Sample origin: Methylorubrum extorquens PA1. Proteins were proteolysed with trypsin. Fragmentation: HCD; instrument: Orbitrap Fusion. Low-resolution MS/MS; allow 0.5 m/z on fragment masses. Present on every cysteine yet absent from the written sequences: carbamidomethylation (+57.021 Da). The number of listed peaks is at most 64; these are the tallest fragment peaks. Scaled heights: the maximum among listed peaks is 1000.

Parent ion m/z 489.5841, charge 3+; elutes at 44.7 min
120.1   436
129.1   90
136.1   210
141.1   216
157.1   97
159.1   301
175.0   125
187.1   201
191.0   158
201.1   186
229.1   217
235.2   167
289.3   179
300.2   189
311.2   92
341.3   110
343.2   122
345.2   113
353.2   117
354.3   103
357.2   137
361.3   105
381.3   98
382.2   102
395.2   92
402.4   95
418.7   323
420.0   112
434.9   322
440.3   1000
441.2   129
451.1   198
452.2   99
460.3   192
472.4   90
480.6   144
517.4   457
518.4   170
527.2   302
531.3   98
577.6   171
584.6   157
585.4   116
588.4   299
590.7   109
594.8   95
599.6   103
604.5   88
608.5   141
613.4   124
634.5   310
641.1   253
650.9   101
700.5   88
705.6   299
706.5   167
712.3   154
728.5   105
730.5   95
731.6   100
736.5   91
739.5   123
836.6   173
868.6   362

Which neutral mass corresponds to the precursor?
1465.730 Da, obtained as 3 × (m/z − 1.00728).

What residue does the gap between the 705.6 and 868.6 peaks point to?
The gap is 163.0, which matches tyrosine (Y), residue mass 163.1.

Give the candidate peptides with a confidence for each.
ADIDALYAGHPPAR, 99%

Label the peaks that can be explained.
440.3 = y4, 868.6 = y8, 434.9 = y8(2+), 634.5 = y6, 527.2 = y10(2+), 159.1 = a2, 705.6 = y7, 641.1 = y12(2+), 136.1 = imm. Y, 187.1 = b2, 300.2 = b3, 577.6 = y5, 706.5 = y7 13C, 584.6 = y11(2+), 441.2 = y4 13C, 343.2 = y3, 353.2 = y7(2+), 382.2 = b7(2+)

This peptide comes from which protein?
Putative phytoene synthase (TK0001_4083, A0A2N9ATM4), residues 72 to 85; the same sequence is also encoded elsewhere (other genes: 1).

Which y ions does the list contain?
y3, y4, y5, y6, y7, y8, y10, y11 and y12.